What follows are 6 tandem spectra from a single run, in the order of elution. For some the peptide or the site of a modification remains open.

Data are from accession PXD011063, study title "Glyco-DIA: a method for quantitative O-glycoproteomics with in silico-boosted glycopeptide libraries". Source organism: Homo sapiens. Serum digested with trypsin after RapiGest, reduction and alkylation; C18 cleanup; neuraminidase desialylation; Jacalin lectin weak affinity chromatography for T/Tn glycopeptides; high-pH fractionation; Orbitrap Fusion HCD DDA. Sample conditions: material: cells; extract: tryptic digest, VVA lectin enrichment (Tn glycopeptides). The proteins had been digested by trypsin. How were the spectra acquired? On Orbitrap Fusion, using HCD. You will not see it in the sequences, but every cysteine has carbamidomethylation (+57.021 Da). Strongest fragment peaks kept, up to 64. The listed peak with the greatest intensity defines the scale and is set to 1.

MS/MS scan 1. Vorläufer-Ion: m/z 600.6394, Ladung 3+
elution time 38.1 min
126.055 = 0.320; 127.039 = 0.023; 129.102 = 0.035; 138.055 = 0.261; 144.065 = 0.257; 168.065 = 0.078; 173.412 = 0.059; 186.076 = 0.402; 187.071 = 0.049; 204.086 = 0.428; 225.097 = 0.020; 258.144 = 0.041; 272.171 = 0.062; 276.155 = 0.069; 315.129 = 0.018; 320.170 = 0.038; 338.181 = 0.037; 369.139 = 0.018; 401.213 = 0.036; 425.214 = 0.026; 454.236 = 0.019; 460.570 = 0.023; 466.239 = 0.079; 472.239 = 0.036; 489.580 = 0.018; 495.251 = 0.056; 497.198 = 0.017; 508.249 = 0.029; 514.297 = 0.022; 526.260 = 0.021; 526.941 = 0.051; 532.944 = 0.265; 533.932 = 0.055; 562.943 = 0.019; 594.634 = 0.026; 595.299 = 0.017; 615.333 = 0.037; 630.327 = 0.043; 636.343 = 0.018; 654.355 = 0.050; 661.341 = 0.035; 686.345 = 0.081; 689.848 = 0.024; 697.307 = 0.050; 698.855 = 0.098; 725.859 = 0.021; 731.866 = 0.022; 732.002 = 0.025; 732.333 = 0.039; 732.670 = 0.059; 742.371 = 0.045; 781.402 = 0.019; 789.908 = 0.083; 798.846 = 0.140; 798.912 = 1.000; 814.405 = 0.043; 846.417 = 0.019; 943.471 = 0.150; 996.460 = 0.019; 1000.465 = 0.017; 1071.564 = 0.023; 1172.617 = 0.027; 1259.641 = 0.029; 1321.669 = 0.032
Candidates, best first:
* LSHSTKPSGSPLEEK with O-linked sugar of composition HexNAc1 (+203.079 Da) (unlocalised), probability 90%
Annotation:
  276.155 y2 +EK
  615.333 y5 +PLE
  846.417 y8 +SGS
  943.471 y9 +P
  472.239 y9²⁺
  1071.564 y10 +K
  1172.617 y11 +T
  1259.641 y12 +S
  630.327 y12²⁺
  698.855 y13²⁺ +H
  466.239 y13³⁺
  742.371 y14²⁺ +S
  495.251 y14³⁺
  338.181 b3 +LSH
  425.214 b4 +S
  526.260 b5 +T
  654.355 b6 +K
  1321.669 b13
  661.341 b13²⁺
  725.859 b14²⁺ +E
  129.102 y1-H2O
  258.144 y2-H2O
  689.848 y13-H2O²⁺
  320.170 b3-H2O
  508.249 b5-H2O
  636.343 b6-H2O
  138.055 HexNAc fragment oxonium
  144.065 HexNAc fragment oxonium
  168.065 HexNAc-2H2O oxonium
  186.076 HexNAc-H2O oxonium
  204.086 HexNAc oxonium
  532.944 Y0³⁺
  798.912 Y0²⁺
  225.097 int(SH)
  454.236 int(HSTK)

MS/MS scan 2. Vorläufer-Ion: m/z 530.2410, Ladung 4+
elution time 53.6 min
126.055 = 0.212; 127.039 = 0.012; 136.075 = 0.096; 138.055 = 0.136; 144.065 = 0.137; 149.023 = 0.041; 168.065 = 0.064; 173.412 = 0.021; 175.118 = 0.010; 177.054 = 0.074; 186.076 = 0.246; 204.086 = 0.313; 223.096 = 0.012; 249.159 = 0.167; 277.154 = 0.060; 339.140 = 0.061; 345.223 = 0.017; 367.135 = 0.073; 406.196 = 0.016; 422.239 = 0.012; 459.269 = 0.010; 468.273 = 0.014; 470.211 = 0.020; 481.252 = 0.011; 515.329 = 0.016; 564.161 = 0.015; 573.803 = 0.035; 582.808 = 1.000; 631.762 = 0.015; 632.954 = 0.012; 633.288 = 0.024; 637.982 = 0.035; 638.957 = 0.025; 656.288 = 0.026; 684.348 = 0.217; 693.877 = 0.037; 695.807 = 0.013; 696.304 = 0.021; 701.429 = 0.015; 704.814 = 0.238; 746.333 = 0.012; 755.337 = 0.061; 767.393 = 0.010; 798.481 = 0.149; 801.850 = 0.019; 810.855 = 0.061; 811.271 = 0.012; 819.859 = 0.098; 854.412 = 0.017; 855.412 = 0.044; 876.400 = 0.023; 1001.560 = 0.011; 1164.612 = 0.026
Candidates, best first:
* YLET(+203.08)PGDENEHAHFQK, probability 90%
Theoretical neutral mass: 2116.9338 Da | Source protein: Amyloid-beta precursor protein (APP, P05067) | Stretches of unproven order: G6-E10, H11-H13, F14-K16
Annotation:
  422.239 y3 +FQK
  767.393 y6 +HAH
  656.288 y11²⁺
  704.814 y12²⁺ +P
  470.211 y12³⁺
  755.337 y13²⁺ +T
  819.859 y14²⁺ +E
  876.400 y15²⁺ +L
  277.154 b2 +YL
  406.196 b3 +E
  695.807 y12-H2O²⁺
  696.304 y12-NH3²⁺
  746.333 y13-H2O²⁺
  810.855 y14-H2O²⁺
  249.159 a2
  138.055 HexNAc fragment oxonium
  144.065 HexNAc fragment oxonium
  168.065 HexNAc-2H2O oxonium
  186.076 HexNAc-H2O oxonium
  204.086 HexNAc oxonium
  638.957 Y0³⁺
  136.075 imm. Y

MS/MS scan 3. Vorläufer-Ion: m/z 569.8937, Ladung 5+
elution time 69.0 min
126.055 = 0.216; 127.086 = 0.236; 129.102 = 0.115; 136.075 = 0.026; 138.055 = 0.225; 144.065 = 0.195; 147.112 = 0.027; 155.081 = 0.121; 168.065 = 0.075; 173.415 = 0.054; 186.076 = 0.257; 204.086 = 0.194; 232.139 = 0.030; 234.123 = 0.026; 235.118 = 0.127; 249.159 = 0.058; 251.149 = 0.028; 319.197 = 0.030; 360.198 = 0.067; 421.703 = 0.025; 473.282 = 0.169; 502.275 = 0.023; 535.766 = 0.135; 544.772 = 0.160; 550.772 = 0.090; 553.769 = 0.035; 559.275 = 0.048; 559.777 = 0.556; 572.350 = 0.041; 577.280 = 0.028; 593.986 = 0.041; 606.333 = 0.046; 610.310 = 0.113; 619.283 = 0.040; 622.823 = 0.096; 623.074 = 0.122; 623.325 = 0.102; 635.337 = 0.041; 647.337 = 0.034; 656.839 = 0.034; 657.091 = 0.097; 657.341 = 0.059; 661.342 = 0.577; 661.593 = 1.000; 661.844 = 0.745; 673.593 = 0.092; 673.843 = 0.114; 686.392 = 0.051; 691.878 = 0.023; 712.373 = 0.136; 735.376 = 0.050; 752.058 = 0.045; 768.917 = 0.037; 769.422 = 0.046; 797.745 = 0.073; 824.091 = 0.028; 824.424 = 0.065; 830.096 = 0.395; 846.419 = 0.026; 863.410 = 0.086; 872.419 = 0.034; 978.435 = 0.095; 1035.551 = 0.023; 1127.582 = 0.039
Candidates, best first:
* GPPHLQIRPPSQDLKDGTQEEATK, carrying O-linked sugar of composition HexNAc1 (+203.079 Da) at an undetermined site, probability 90%
Annotation:
  147.112 y1 +K
  319.197 y3 +AT
  577.280 y5 +EE
  863.410 y8 +GTQ
  978.435 y9 +D
  553.769 y10²⁺ +K
  610.310 y11²⁺ +L
  872.419 y16²⁺
  1127.582 y20²⁺
  752.058 y20³⁺
  797.745 y21³⁺ +H
  830.096 y22³⁺ +P
  155.081 b2 +GP
  502.275 b5 +PHL
  712.373 b13²⁺
  768.917 b14²⁺ +L
  593.986 b16³⁺ +KD
  129.102 y1-H2O
  559.275 y5-H2O
  234.123 b3-H2O
  127.086 a2
  138.055 HexNAc fragment oxonium
  144.065 HexNAc fragment oxonium
  168.065 HexNAc-2H2O oxonium
  186.076 HexNAc-H2O oxonium
  204.086 HexNAc oxonium
  661.342 Y0⁴⁺
  235.118 int(PH)
  251.149 int(HL)
  686.392 int(PPHLQI)
  661.593 Y0⁴⁺ isotope
  661.844 Y0⁴⁺ 2nd isotope
  769.422 b14²⁺ isotope

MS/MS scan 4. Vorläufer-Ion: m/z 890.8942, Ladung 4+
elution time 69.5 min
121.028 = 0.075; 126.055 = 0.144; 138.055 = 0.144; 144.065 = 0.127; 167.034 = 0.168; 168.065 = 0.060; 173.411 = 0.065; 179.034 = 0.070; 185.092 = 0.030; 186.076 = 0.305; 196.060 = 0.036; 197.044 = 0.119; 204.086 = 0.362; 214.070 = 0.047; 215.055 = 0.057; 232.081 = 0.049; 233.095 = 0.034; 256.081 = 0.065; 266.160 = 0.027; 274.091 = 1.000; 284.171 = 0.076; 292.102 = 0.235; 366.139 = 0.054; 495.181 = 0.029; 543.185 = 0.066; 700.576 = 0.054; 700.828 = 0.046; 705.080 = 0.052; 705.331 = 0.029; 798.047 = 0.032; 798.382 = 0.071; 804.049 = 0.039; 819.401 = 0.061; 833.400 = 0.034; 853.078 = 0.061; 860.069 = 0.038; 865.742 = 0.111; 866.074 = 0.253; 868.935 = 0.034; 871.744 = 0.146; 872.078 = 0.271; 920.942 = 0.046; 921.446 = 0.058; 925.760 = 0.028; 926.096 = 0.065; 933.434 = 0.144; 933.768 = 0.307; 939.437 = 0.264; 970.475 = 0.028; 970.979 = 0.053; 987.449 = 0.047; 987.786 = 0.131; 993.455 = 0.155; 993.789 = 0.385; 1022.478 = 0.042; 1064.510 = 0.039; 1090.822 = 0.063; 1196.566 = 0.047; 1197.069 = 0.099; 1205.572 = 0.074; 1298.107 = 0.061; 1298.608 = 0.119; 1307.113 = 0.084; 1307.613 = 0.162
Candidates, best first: unassigned

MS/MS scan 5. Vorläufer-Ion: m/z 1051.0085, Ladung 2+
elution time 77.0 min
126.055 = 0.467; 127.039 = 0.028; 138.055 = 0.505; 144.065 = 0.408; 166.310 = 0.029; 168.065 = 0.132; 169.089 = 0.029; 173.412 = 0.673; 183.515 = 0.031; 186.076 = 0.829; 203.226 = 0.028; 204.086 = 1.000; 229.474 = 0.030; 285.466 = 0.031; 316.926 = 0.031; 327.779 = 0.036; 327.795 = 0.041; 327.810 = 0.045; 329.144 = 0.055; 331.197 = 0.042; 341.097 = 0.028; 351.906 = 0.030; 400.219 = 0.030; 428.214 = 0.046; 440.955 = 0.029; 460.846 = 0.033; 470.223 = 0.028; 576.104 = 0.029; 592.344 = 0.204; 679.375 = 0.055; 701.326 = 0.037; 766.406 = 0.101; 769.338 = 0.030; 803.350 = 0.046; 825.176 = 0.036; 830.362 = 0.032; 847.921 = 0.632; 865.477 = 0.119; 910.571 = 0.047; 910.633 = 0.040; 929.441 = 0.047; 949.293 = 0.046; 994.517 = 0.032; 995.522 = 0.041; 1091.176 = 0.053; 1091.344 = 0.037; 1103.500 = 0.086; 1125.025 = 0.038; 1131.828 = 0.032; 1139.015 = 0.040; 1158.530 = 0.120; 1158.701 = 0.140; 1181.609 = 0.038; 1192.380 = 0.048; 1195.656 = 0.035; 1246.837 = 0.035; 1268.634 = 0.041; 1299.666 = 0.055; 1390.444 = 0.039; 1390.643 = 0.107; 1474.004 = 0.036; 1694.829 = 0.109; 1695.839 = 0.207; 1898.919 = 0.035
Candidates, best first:
* AGAEVSWEVSSPGPPPK and O-linked sugar of composition HexNAc2 (+406.159 Da), position not fixed by the fragments, probability 90%
Annotation:
  592.344 y6
  679.375 y7 +S
  766.406 y8 +S
  865.477 y9 +V
  994.517 y10 +E
  329.144 b4
  428.214 b5 +V
  701.326 b7 +SW
  830.362 b8 +E
  929.441 b9 +V
  1103.500 b11 +SS
  400.219 a5
  138.055 HexNAc fragment oxonium
  144.065 HexNAc fragment oxonium
  168.065 HexNAc-2H2O oxonium
  186.076 HexNAc-H2O oxonium
  204.086 HexNAc oxonium
  847.921 Y0²⁺
  1694.829 Y0
  1695.839 Y0 isotope

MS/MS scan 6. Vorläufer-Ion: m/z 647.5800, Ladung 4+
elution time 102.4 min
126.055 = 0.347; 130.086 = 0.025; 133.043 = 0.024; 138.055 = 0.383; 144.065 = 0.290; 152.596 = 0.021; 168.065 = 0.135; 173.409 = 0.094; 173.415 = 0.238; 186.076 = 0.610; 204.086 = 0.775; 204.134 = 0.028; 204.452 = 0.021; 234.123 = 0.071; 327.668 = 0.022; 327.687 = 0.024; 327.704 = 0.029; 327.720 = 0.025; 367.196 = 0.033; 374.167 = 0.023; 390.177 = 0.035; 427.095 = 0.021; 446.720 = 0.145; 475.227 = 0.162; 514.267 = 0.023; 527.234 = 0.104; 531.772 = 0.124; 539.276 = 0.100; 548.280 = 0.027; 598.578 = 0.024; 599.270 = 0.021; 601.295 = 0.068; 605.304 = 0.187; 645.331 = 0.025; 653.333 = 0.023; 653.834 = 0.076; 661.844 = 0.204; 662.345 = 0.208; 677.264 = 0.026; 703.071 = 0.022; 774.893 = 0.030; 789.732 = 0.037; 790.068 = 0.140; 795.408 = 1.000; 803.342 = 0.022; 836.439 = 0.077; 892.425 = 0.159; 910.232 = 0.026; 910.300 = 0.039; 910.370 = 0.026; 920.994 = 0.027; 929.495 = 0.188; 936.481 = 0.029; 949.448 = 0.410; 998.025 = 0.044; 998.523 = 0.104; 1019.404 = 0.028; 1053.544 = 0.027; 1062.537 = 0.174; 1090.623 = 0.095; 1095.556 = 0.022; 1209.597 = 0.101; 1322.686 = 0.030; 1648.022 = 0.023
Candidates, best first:
* NFQHPLVSTANLIGPGHSFYGK with O-linked sugar of composition HexNAc1 (+203.079 Da) (unlocalised), probability 90%
Annotation:
  204.134 y2 +GK
  367.196 y3 +Y
  514.267 y4 +F
  601.295 y5 +S
  892.425 y8 +PGH
  446.720 y8²⁺
  949.448 y9 +G
  475.227 y9²⁺
  1062.537 y10 +I
  531.772 y10²⁺
  645.331 y12²⁺ +NL
  774.893 y15²⁺ +STA
  929.495 y18²⁺ +PLV
  998.025 y19²⁺ +H
  390.177 b3 +NFQ
  527.234 b4 +H
  836.439 b7 +PLV
  1095.556 b10 +STA
  548.280 b10²⁺
  1209.597 b11 +N
  605.304 b11²⁺
  1322.686 b12 +L
  661.844 b12²⁺
  130.086 y1-NH3
  920.994 y18-NH3²⁺
  1053.544 y20-NH3²⁺
  539.276 b10-H2O²⁺
  653.333 b12-NH3²⁺
  234.123 a2
  138.055 HexNAc fragment oxonium
  144.065 HexNAc fragment oxonium
  168.065 HexNAc-2H2O oxonium
  186.076 HexNAc-H2O oxonium
  204.086 HexNAc oxonium
  795.408 Y0³⁺
  374.167 int(STAN)
  662.345 b12²⁺ isotope
  998.523 y19²⁺ isotope